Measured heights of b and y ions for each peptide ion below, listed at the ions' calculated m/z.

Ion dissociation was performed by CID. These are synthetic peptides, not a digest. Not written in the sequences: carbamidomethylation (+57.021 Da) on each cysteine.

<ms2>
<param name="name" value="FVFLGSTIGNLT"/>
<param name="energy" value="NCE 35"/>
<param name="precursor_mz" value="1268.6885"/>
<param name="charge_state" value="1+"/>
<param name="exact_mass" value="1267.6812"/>
<mz_values>1149.630 1121.620 1036.546 1022.552 922.503 875.483 865.482 762.399 752.398 705.378 651.350 618.346 564.318 517.298 507.297 404.214 394.213</mz_values>
<intensity_values>100.0 2.3 11.1 9.6 2.8 4.9 9.0 3.0 3.0 1.3 1.0 2.0 2.3 0.7 0.8 0.1 0.3</intensity_values>
<ion>"b11" "y11" "b10" "y10" "b9" "y9" "b8" "y8" "b7" "y7" "b6" "y6" "b5" "y5" "b4" "y4" "b3"</ion>
</ms2>

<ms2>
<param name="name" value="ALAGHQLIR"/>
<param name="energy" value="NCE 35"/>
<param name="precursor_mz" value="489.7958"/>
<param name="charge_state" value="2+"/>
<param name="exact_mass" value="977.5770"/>
<mz_values>907.547 804.473 794.463 723.426 691.389 666.405 578.305 529.346 454.277 450.246 402.740 401.287 397.735 362.217 346.198 333.706 313.187 288.203 265.176 256.166 185.128 175.119</mz_values>
<intensity_values>0.4 10.0 32.8 24.7 4.7 12.6 5.5 24.9 15.6 9.8 0.9 9.6 100.0 21.6 0.3 22.5 2.6 6.8 0.3 2.3 10.0 11.1</intensity_values>
<ion>"y8" "b8" "y7" "y6" "b7" "y5" "b6" "y4" "y8(2+)" "b5" "b8(2+)" "y3" "y7(2+)" "y6(2+)" "b7(2+)" "y5(2+)" "b4" "y2" "y4(2+)" "b3" "b2" "y1"</ion>
</ms2>

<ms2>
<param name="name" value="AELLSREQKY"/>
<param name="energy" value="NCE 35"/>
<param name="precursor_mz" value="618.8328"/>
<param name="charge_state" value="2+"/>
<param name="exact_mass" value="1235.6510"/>
<mz_values>1055.584 1036.579 927.489 923.495 810.410 799.431 723.378 670.388 583.314 567.277 528.296 518.793 514.287 462.251 438.235 427.255 400.219 362.193 314.171 310.176 201.087 182.081</mz_values>
<intensity_values>3.8 5.2 37.2 16.1 19.9 26.9 4.2 8.1 9.6 2.2 100.0 43.6 4.3 9.2 11.7 4.6 1.8 0.2 19.8 9.4 15.9 3.0</intensity_values>
<ion>"b9" "y8" "b8" "y7" "y6" "b7" "y5" "b6" "y9(2+)" "y4" "b9(2+)" "y8(2+)" "b5" "y7(2+)" "y3" "b4" "b7(2+)" "y5(2+)" "b3" "y2" "b2" "y1"</ion>
</ms2>

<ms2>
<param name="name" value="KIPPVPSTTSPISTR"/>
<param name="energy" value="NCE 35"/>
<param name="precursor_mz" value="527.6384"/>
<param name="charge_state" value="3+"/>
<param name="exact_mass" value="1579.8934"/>
<mz_values>1046.548 1008.572 949.495 921.540 862.463 820.493 761.415 726.906 719.445 703.898 670.364 660.367 653.374 632.413 621.838 609.858 573.336 573.312 553.316 535.360 523.777 504.790 476.283 461.274 436.292 431.735 410.750 381.211 363.199 360.226 339.239 330.687 316.710 287.171 276.167 268.184 242.186 218.650 182.103 175.119 170.123</mz_values>
<intensity_values>0.7 5.3 1.9 4.0 4.0 2.9 11.4 5.3 4.0 2.1 29.7 23.1 4.9 2.1 4.4 5.3 67.0 67.0 3.1 22.6 0.1 100.0 6.3 21.6 3.8 2.9 4.2 7.7 8.8 2.6 2.8 13.3 3.2 26.7 2.2 3.0 8.0 0.6 0.1 2.6 0.7</intensity_values>
<ion>"y10" "b10" "y9" "b9" "y8" "b8" "y7" "y14(2+)" "b7" "b14(2+)" "y13(2+)" "y6" "b13(2+)" "b6" "y12(2+)" "b12(2+)" "y5" "y11(2+)" "b11(2+)" "b5" "y10(2+)" "b10(2+)" "y4" "b9(2+)" "b4" "y8(2+)" "b8(2+)" "y7(2+)" "y3" "b7(2+)" "b3" "y6(2+)" "b6(2+)" "y5(2+)" "y2" "b5(2+)" "b2" "b4(2+)" "y3(2+)" "y1" "b3(2+)"</ion>
</ms2>

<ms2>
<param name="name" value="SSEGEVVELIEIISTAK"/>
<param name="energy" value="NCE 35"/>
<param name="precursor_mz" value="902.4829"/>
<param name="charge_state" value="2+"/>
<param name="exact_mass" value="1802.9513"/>
<mz_values>1657.853 1629.895 1500.852 1485.768 1443.830 1398.736 1314.788 1285.652 1215.719 1172.568 1116.651 1043.526 987.608 930.441 874.524 858.967 817.357 815.451 761.440 750.930 722.419 688.315 632.398 608.363 589.246 519.314 490.178 406.230 361.135 319.198 304.114</mz_values>
<intensity_values>5.4 1.6 2.4 12.2 1.1 26.6 13.8 9.6 41.4 9.7 29.0 20.9 17.8 14.8 100.0 6.5 13.1 14.5 36.5 2.0 4.1 8.7 19.5 3.6 11.7 6.3 2.3 25.6 5.4 8.2 1.0</intensity_values>
<ion>"b16" "y15" "y14" "b14" "y13" "b13" "y12" "b12" "y11" "b11" "y10" "b10" "y9" "b9" "y8" "y16(2+)" "b8" "y15(2+)" "y7" "y14(2+)" "y13(2+)" "b7" "y6" "y11(2+)" "b6" "y5" "b5" "y4" "b4" "y3" "b3"</ion>
</ms2>